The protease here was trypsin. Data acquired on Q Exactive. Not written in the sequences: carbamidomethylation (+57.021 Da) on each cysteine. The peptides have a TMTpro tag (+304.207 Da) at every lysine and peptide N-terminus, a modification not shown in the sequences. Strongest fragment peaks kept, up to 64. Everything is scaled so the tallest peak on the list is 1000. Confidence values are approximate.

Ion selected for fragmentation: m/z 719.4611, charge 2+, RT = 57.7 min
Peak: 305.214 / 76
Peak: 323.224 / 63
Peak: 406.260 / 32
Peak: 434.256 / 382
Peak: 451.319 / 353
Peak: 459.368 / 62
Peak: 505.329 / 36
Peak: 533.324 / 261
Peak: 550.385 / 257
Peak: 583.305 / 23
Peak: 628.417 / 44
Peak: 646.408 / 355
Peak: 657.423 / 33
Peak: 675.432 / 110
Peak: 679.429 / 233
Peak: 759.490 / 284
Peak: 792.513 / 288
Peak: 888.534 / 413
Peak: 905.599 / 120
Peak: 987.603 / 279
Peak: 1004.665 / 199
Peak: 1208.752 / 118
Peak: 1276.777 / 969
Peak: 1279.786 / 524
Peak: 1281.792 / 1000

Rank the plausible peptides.
EVLLEVK
Estimated confidence: 99%
Other candidates: none found

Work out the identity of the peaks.
b_5 (888.534) | b_1 (434.256) | b_3 (646.408) | y_1 (451.319) | y_4 (792.513) | b_4 (759.490) | b_6 (987.603) | b_2 (533.324) | y_2 (550.385) | y_3 (679.429) | y_6 (1004.665) | y_5 (905.599) | whole tag (305.214) | a_2 (505.329) | a_1 (406.260)